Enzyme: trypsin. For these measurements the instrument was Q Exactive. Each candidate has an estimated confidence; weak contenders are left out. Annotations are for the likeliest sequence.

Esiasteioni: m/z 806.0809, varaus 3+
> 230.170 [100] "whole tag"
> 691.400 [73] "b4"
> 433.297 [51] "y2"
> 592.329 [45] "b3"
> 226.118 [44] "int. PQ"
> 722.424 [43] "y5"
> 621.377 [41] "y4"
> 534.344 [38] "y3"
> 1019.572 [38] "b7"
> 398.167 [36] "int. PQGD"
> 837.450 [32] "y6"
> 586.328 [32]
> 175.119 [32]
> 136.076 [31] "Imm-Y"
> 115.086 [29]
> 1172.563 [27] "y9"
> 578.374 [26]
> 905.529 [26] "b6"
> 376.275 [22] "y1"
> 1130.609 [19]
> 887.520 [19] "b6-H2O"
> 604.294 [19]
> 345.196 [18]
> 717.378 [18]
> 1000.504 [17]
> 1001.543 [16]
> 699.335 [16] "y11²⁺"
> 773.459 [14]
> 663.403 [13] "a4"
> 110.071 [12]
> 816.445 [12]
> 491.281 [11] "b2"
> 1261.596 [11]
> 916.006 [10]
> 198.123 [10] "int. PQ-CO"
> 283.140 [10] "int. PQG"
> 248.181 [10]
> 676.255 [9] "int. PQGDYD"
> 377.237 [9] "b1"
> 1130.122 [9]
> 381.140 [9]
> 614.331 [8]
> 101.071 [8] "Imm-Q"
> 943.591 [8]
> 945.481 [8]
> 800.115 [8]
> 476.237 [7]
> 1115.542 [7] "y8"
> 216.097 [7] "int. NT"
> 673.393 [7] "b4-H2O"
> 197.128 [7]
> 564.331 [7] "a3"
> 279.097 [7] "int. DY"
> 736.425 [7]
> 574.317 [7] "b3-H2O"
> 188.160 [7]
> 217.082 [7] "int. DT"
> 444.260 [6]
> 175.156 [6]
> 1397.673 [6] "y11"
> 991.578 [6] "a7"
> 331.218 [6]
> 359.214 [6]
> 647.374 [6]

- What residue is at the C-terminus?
  Lysine, i.e. K.

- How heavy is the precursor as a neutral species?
  Using (m/z − 1.00728) × 3, the mass is 2415.221 Da.

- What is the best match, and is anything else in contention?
  [TMT6plex]-FNTVITNPQGDYDTSTGK[TMT6plex], probability 90%

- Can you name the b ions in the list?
  b1, b2, b3, b4, b6 and b7.